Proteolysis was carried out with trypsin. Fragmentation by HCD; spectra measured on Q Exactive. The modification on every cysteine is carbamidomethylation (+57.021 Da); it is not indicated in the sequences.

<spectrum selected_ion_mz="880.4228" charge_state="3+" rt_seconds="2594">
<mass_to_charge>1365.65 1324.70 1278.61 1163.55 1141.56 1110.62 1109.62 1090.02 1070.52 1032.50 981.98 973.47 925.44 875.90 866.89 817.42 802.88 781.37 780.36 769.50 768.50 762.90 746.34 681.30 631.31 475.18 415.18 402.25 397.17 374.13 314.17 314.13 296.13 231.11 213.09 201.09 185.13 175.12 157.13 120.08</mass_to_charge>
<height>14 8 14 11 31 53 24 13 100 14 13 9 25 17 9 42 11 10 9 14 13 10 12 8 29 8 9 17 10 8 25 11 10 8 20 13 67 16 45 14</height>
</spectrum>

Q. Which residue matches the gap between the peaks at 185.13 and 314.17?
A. Subtraction gives 129.04, which matches the residue mass of glutamate (E) (129.04).

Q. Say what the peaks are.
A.
immonium F 120.08
a2 157.13
y1 175.12
b2 185.13
internal AE 201.09
b3 314.17
y3 402.25
y5 631.31
y6 746.34
y14-17(2+) 802.88
y15-18(2+) 866.89
y15(2+) 875.90
y16(2+) 925.44
y8 973.47
y17(2+) 981.98
y18(2+) 1032.50
y9 1070.52
y19(2+) 1090.02
y10 1141.56
y20(2+) 1163.55
y11 1278.61
y12 1365.65

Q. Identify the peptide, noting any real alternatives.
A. LAEFDTLVEQQSHAPQVDNDNLR, 0.90

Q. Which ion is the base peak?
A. mz=1070.52; ion=y9; description=the last 9 residues (PQVDNDNLR), charge 1+

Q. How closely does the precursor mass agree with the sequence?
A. We calculate m/z 880.4281, so the error is -6.0 ppm.

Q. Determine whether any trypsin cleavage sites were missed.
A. Zero missed sites.